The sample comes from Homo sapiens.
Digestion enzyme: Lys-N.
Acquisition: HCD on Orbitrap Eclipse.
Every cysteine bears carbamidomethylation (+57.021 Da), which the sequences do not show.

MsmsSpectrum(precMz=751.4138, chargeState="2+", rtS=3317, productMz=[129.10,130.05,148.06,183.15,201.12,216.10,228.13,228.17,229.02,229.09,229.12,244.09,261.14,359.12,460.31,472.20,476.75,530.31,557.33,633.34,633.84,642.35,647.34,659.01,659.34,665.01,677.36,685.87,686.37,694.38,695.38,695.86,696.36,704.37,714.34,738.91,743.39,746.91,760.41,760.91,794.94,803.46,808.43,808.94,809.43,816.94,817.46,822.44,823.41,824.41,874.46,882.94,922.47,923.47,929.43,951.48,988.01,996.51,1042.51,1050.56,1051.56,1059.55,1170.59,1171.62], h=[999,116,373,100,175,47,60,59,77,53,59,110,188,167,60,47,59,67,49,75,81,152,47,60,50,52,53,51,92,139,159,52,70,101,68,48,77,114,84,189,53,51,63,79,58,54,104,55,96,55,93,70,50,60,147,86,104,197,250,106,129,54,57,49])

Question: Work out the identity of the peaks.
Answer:
- y2-H2O, 201.12
- b2, 228.17
- y4, 460.31
- b12-H2O++, 633.34
- b12-NH3++, 633.84
- b12++, 642.35
- b13++, 685.87
- b7, 714.34
- b9, 929.43
- b10, 1042.51

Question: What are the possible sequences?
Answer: KVGENADSQIKLSI (confidence 99%)
Probably mixed in: KVSELHQEVKNNLLNEDLE/3 at m/z 751.06, with y1 148.06, y2 261.14, b5 557.33, b6 694.38, b8 951.48, b9 1050.56